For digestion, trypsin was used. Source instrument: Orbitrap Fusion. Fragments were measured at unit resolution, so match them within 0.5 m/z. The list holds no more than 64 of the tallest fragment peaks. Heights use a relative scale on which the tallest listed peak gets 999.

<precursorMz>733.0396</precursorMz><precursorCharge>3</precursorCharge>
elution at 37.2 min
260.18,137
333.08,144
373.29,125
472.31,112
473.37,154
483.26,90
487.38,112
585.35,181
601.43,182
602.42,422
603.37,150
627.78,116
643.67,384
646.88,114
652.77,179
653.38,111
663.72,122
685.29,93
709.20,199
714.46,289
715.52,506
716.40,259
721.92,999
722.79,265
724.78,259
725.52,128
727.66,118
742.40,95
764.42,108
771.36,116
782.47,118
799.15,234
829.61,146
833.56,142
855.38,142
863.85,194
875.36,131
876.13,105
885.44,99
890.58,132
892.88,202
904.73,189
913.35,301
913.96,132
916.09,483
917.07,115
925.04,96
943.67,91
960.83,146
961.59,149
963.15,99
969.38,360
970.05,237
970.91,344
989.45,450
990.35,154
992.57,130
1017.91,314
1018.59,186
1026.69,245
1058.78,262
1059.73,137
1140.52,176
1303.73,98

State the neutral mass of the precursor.
Subtract 1.00728 from the m/z and multiply the result by 3: 2196.097 Da.

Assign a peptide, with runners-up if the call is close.
1) KTNQIEDYFDNDLEVLLK (very strong, 99%)

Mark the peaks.
y2 (260.18) | y3 (373.29) | b4 or y4 (472.31) | b5 (585.35) | y5 (601.43) | b10²⁺ (627.78) | b11²⁺ or y11²⁺ (685.29) | b6 or y6 (714.46) | b12²⁺ or y12²⁺ (742.40) | b13²⁺ (799.15) | y7 (829.61) | y14²⁺ or b14²⁺ (863.85) | b15²⁺ (913.35) | y8 (943.67) | b16²⁺ (969.38) | b8 (992.57)

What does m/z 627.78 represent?
The peak at m/z 627.78 is the ion b10²⁺, which here means the first 10 residues (KTNQIEDYFD), charge 2+.

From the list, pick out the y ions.
y2, y3, y5, y7 and y8.

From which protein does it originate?
Fur family transcriptional regulator (B2M23_10235, A0A0U3G785), residues 97 to 114 (other genes whose proteins hold it: 1).